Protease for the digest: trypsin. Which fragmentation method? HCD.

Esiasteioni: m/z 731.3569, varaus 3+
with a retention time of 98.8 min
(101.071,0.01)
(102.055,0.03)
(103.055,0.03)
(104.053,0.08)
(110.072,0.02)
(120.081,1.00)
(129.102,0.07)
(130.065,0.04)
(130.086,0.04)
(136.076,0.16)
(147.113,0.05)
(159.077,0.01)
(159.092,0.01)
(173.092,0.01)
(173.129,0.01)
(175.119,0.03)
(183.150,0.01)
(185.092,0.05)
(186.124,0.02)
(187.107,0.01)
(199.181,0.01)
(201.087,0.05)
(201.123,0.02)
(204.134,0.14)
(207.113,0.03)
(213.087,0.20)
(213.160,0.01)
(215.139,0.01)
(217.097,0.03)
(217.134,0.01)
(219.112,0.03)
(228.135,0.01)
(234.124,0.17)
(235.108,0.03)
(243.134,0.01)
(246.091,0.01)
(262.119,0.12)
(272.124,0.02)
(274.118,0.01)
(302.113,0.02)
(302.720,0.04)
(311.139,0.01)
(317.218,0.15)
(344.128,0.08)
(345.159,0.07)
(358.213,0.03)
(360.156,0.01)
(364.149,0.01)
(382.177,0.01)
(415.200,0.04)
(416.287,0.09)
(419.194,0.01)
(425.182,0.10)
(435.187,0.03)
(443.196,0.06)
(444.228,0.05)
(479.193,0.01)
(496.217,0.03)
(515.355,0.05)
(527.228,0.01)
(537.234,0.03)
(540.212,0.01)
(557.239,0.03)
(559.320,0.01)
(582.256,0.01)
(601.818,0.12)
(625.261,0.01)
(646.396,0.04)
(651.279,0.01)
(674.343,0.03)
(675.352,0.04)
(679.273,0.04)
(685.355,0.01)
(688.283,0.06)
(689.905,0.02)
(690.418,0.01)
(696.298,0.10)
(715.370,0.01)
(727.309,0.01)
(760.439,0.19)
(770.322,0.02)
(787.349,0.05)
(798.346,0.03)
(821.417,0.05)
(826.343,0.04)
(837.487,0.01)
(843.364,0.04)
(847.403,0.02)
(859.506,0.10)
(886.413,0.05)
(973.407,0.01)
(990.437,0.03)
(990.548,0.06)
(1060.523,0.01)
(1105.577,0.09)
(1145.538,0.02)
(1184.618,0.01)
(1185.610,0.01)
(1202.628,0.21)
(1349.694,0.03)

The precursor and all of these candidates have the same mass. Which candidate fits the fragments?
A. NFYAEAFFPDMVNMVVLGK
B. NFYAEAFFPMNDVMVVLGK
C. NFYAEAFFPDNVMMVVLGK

A
Series b and y, matched ions: 21 for A, 18 for B and 19 for C.

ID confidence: 99%
Peak assignments: 102.055 -> E immonium, 104.053 -> M immonium, 120.081 -> F immonium, 129.102 -> y1-H2O, 130.086 -> y1-NH3, 136.076 -> Y immonium, 147.113 -> y1, 173.092 -> int. AE-CO, 185.092 -> int. PD-CO, 186.124 -> y2-H2O, 187.107 -> y2-NH3, 201.087 -> int. AE, 204.134 -> y2, 207.113 -> int. YA-CO, 213.087 -> int. PD, 213.160 -> int. VL, 219.112 -> int. AF, 234.124 -> a2, 235.108 -> int. YA, 246.091 -> int. NM, 262.119 -> b2, 272.124 -> int. AEA, 311.139 -> int. FY, 317.218 -> y3, 344.128 -> int. PDM, 345.159 -> int. MVN, 360.156 -> int. FPD, 364.149 -> int. YAE, 382.177 -> int. FYA, 416.287 -> y4, 419.194 -> int. AEAF, 425.182 -> b3, 435.187 -> int. YAEA, 443.196 -> int. PDMV, 444.228 -> int. VNMV, 479.193 -> b4-NH3, 496.217 -> b4, 515.355 -> y5, 557.239 -> int. PDMVN, 601.818 -> y11^2, 625.261 -> b5, 646.396 -> y6, 675.352 -> y12^2, 679.273 -> b6-NH3, 688.283 -> int. PDMVNM, 696.298 -> b6, 760.439 -> y7, 826.343 -> b7-NH3, 843.364 -> b7, 859.506 -> y8, 973.407 -> b8-NH3, 990.437 -> b8, 990.548 -> y9, 1105.577 -> y10, 1184.618 -> y11-H2O, 1185.610 -> y11-NH3, 1202.628 -> y11, 1349.694 -> y12